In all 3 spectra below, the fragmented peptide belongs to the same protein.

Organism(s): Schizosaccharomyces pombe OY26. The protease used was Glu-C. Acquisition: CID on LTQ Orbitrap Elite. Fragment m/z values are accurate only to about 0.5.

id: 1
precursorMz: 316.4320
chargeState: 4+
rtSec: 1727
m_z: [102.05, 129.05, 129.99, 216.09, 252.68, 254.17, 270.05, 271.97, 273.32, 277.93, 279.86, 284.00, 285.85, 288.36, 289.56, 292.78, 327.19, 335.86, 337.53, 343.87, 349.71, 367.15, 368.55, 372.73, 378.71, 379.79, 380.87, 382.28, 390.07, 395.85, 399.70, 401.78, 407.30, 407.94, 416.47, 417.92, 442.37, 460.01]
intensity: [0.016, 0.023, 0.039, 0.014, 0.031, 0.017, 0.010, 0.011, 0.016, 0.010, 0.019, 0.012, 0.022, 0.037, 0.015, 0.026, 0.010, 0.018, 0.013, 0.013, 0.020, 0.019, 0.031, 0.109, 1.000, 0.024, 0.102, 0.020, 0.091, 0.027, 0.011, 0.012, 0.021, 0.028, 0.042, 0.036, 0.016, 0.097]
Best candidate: [+42.0106]-SSKSASKLKRE (almost certain, 99%)
Ion assignments: {"372.73": "b10+++ or y10-H2O+++", "378.71": "y10+++", "380.87": "y6++", "460.01": "y8++"}

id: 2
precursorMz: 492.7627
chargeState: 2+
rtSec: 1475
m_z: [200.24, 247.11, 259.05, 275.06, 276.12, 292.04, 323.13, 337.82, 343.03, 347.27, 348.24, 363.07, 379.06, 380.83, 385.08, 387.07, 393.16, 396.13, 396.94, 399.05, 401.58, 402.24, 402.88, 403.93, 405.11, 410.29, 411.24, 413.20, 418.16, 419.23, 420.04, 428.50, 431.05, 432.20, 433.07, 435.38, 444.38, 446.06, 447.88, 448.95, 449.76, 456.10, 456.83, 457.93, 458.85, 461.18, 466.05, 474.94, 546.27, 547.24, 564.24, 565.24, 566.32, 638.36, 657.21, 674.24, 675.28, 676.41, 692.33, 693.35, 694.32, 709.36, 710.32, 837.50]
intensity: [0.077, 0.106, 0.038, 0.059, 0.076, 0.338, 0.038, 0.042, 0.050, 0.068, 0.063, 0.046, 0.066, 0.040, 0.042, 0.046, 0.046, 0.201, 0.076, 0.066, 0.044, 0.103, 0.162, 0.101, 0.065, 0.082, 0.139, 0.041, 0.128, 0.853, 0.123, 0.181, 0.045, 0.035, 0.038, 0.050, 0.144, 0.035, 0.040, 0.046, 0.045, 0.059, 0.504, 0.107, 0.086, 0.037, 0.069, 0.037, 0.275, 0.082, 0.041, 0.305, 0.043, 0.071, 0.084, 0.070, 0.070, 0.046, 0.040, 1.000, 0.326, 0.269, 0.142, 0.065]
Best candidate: YKKSMAKE (almost certain, 99%)
Ion assignments: {"275.06": "b2-NH3+", "276.12": "y2+", "292.04": "b2+", "402.24": "b3-H2O+", "411.24": "y7++", "419.23": "b7++", "461.18": "y4-NH3+", "565.24": "y5+", "566.32": "y5+ isotope", "638.36": "b5+", "692.33": "b6-NH3+", "693.35": "y6+", "694.32": "y6+ isotope", "709.36": "b6+", "710.32": "b6+ isotope", "837.50": "b7+"}

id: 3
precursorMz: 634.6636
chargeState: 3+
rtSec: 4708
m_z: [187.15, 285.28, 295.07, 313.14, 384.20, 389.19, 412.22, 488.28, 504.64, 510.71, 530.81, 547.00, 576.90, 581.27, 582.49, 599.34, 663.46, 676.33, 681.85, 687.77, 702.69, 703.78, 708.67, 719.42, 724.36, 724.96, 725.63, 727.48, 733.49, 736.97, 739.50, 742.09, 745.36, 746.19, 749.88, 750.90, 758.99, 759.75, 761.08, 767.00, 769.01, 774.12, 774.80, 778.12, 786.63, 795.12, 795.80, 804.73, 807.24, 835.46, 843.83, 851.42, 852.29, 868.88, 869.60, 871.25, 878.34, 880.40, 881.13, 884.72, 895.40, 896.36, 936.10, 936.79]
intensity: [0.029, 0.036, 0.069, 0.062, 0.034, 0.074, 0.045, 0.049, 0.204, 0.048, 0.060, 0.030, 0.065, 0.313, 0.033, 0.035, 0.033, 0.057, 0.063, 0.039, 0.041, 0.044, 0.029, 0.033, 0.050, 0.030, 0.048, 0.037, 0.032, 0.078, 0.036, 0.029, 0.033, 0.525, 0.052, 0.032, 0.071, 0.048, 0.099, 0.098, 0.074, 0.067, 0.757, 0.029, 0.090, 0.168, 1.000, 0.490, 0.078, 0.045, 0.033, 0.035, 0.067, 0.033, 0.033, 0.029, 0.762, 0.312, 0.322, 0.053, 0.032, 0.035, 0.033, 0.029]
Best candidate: AAGLVEKPEPPRQFSFE (almost certain, 99%)
Ion assignments: {"313.14": "b4+", "412.22": "b5+", "504.64": "y8++", "746.19": "y12++", "761.08": "b14++", "786.63": "y13-H2O++", "795.80": "y13++", "804.73": "b15++", "878.34": "b16++", "880.40": "y15++", "895.40": "b9+"}

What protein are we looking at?
Uncharacterized ABC transporter ATP-binding protein C16H5.08c (SPBC16H5.08c, O42943).

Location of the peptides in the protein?
SSKSASKLKRE (2-12), AAGLVEKPEPPRQFSFE (360-376), YKKSMAKE (597-604).

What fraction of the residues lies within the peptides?
6% of the protein: 36 of 618 residues.